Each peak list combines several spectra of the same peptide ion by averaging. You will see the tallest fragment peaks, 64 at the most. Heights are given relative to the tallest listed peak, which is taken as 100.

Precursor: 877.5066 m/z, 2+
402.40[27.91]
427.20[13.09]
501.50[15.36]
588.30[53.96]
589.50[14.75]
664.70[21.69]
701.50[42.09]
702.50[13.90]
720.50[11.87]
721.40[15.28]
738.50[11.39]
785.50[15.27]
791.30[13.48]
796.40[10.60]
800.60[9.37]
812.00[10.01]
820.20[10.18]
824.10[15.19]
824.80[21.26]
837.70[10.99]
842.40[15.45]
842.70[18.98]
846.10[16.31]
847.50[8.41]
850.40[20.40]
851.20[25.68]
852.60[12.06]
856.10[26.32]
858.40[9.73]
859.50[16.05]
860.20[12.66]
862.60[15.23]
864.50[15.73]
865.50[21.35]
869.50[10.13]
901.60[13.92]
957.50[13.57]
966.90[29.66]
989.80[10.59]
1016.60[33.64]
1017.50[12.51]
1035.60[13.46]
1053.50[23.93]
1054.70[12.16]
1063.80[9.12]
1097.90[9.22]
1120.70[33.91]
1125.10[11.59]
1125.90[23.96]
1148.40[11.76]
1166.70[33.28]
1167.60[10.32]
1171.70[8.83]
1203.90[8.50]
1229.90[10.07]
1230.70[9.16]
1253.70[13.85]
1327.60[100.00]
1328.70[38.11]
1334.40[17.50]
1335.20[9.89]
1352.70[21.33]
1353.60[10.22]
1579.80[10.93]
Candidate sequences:
1. ALELPTLDTVLSVQVR, confident, 99%
Modifications: none | Formula: C78H136N20O25 | Theoretical neutral mass: 1752.9985 Da | Bonds covered: 10 of 15 | Taxon: Schizosaccharomyces pombe | Order taken from the database: A1-L2, E3-L4, P5-L7, Q14-V15
Peak annotations:
402.40[27.91] y3
427.20[13.09] b4
501.50[15.36] y4
588.30[53.96] y5
589.50[14.75] unknown
664.70[21.69] y12++
701.50[42.09] y6
702.50[13.90] y6 13C
720.50[11.87] b7-H2O
721.40[15.28] unknown
738.50[11.39] b7
785.50[15.27] y14++
791.30[13.48] unknown
796.40[10.60] unknown
800.60[9.37] y7
812.00[10.01] unknown
820.20[10.18] unknown
824.10[15.19] unknown
824.80[21.26] unknown
837.70[10.99] unknown
842.40[15.45] unknown
842.70[18.98] unknown
846.10[16.31] unknown
847.50[8.41] unknown
850.40[20.40] unknown
851.20[25.68] unknown
852.60[12.06] unknown
856.10[26.32] unknown
858.40[9.73] unknown
859.50[16.05] unknown
860.20[12.66] unknown
862.60[15.23] unknown
864.50[15.73] unknown
865.50[21.35] unknown
869.50[10.13] unknown
901.60[13.92] y8
957.50[13.57] unknown
966.90[29.66] unknown
989.80[10.59] unknown
1016.60[33.64] y9
1017.50[12.51] y9 13C
1035.60[13.46] b10-H2O
1053.50[23.93] b10
1054.70[12.16] b10 13C
1063.80[9.12] unknown
1097.90[9.22] unknown
1120.70[33.91] unknown
1125.10[11.59] unknown
1125.90[23.96] unknown
1148.40[11.76] unknown
1166.70[33.28] b11
1167.60[10.32] b11 13C
1171.70[8.83] unknown
1203.90[8.50] unknown
1229.90[10.07] unknown
1230.70[9.16] unknown
1253.70[13.85] b12
1327.60[100.00] y12
1328.70[38.11] y12 13C
1334.40[17.50] unknown
1335.20[9.89] unknown
1352.70[21.33] b13
1353.60[10.22] b13 13C
1579.80[10.93] b15

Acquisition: Source organism: Schizosaccharomyces pombe. The data were collected using CID fragmentation. The fragment scans are low resolution (about ±0.5 m/z).